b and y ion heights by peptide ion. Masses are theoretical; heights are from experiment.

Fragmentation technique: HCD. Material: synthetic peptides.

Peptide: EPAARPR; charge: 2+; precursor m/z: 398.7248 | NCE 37
175.1190 / 947 <y1>
250.1586 / 123 <y4²⁺>
272.1717 / 398 <y2>
285.6772 / 37 <y5²⁺>
334.2036 / 999 <y6²⁺>
499.3099 / 62 <y4>
570.3470 / 184 <y5>
622.3307 / 104 <b6>

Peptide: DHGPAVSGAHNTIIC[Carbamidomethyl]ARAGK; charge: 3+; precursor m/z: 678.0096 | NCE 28
147.1128 / 192 <y1>
253.0931 / 797 <b2>
275.1714 / 51 <y3>
310.1146 / 208 <b3>
465.2148 / 129 <b10²⁺>
522.2363 / 155 <b11²⁺>
572.7601 / 141 <b12²⁺>
620.8326 / 170 <y11²⁺>
629.3022 / 175 <b13²⁺>
662.3403 / 189 <y6>
728.3779 / 84 <y14²⁺>
775.4243 / 326 <y7>
792.3635 / 108 <b9>
861.9570 / 347 <y17²⁺>
888.5084 / 110 <y8>
890.4678 / 999 <y18²⁺>
989.5561 / 134 <y9>
1103.5990 / 105 <y10>

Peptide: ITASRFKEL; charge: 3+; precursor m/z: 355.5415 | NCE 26
132.1019 / 101 <y1>
215.1390 / 49 <b2>
261.1445 / 29 <y2>
346.7081 / 17 <y5²⁺>
389.2395 / 16 <y3>
390.2242 / 50 <y6²⁺>
402.7400 / 23 <b7²⁺>
425.7427 / 413 <y7²⁺>
467.2613 / 141 <b8²⁺>
476.2665 / 999 <y8²⁺>
536.3079 / 20 <y4>
779.4410 / 303 <y6>
850.4781 / 90 <y7>

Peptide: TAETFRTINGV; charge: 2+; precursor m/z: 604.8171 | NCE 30
118.0863 / 78 <y1>
173.0921 / 999 <b2>
175.1077 / 242 <y2>
289.1506 / 190 <y3>
302.1347 / 223 <b3>
353.6796 / 10 <b6²⁺>
403.1823 / 86 <b4>
404.2034 / 34 <b7²⁺>
454.2534 / 16 <y8²⁺>
460.7455 / 12 <b8²⁺>
503.2824 / 20 <y5>
517.7669 / 20 <b9²⁺>
546.2776 / 30 <b10²⁺>
659.3835 / 168 <y6>
706.3519 / 86 <b6>
806.4519 / 364 <y7>
907.4996 / 694 <y8>
920.4836 / 331 <b8>
1034.5265 / 176 <b9>
1036.5422 / 833 <y9>
1091.5480 / 79 <b10>
1107.5793 / 83 <y10>